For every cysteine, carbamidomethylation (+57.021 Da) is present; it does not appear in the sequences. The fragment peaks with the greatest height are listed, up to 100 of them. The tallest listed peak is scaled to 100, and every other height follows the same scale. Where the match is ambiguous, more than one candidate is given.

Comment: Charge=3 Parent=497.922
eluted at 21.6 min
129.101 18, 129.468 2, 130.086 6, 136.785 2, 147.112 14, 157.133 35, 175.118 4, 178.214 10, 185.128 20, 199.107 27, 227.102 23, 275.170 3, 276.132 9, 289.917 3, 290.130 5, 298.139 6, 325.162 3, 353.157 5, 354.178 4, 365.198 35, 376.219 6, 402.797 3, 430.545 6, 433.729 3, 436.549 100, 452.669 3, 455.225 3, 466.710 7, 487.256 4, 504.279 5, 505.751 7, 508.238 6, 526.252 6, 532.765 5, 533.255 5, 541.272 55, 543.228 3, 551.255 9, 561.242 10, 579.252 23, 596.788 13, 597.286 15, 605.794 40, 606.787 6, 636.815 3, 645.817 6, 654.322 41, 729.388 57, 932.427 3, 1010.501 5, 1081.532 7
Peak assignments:
147.112  y1
275.170  y2
376.219  y3
504.279  y4
729.388  y6
365.198  y6(2+)
433.729  y7(2+)
1010.501  y9
505.751  y9(2+)
1081.532  y10
541.272  y10(2+)
605.794  y11(2+)
654.322  y12(2+)
436.549  y12(3+)
185.128  b2
129.101  y1-H2O
130.086  y1-NH3
487.256  y4-NH3
532.765  y10-NH3(2+)
596.788  y11-H2O(2+)
597.286  y11-NH3(2+)
645.817  y12-NH3(2+)
157.133  a2
199.107  internal-PE-CO
227.102  internal-PE
298.139  internal-APE
353.157  internal-AGSH
354.178  internal-PQQ
455.225  internal-PQQT
579.252  internal-PEAGSH
Candidates, best first:
#1 LAPEAGSHPQQTQK (99%)
Elemental formula: C63H102N20O22
Intensity explained: 85%
Bonds covered: 10 of 13
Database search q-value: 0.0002
Source protein: Torsin-1A-interacting protein 2 (TOR1AIP2, Q8NFQ8)
Residues: 182-195
Protein's organism: Homo sapiens
Neutral mass: 1490.744 Da
Termini: one end was not made by the enzyme
Residues whose order the peaks leave open: L1-A2, G6-S7, P9-Q10

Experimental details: The sample material stems from Homo sapiens. Sample conditions: material: retinal pigment epithelium, organelle-enriched fraction; clinical group: early AMD (Minnesota Grading System stage 2). Proteins were cut into peptides with trypsin. The instrument used was Orbitrap Fusion Lumos.